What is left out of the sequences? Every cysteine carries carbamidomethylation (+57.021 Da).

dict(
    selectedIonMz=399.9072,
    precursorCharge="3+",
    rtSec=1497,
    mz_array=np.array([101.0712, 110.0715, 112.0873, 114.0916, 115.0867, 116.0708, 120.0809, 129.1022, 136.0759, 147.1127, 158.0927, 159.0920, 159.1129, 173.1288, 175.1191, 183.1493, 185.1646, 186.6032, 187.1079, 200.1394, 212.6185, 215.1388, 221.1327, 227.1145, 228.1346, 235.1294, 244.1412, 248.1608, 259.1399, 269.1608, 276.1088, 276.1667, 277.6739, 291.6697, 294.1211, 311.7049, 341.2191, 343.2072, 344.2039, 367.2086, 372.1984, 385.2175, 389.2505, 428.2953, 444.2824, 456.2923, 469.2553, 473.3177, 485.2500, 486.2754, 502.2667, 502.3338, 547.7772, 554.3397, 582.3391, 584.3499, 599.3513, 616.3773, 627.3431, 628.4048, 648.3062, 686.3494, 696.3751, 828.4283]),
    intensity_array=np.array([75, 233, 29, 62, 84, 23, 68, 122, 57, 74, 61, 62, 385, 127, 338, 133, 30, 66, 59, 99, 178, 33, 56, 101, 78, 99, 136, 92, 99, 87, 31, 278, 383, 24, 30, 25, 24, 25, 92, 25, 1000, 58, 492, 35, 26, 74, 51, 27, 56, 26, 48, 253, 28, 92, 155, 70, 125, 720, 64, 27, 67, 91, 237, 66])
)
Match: SRQPINIITR
Chance of being right: 99%
Mods: none; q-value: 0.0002; Source protein: Eukaryotic translation initiation factor 3 subunit 7 (TGVEG_317720B, V4YY60); Position in protein: 74-83; Observed mass: 1196.700 Da; Stretches of unproven order: S1-R2
Annotation:
175.12,y1
276.17,y2
389.25,y3
502.33,y4
616.38,y5
244.14,b2
372.20,b3
186.60,b3(2+)
469.26,b4
235.13,b4(2+)
582.34,b5
291.67,b5(2+)
696.38,b6
158.09,y1-NH3
259.14,y2-NH3
599.35,y5-NH3
227.11,b2-NH3
344.20,a3
554.34,a5
200.14,int(IN-CO)
215.14,int(IT)
228.13,int(IN)
341.22,int(INI)
101.07,Imm-Q
112.09,Imm-R-NH3

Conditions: Taxonomy: Toxoplasma gondii RH. The study sought to identify conoid-associated proteins in Toxoplasma gondii tachyzoites by proximity biotinylation (BioID). Three apical bait proteins (SAS6L, RNG2, MORN3) were fused to the biotin ligase BirA*, and streptavidin-enriched proteins were compared with those from the untagged parental line by label-free spectral counting. About 2 billion tachyzoites given 150 µM biotin for 24 h, lysed in RIPA, streptavidin magnetic bead enrichment, on-bead trypsin digestion, C18 desalting; nano-UPLC C18 30-min gradient, Q Exactive DDA top-20 HCD, positive mode. For digestion, trypsin was used. The instrument was Q Exactive.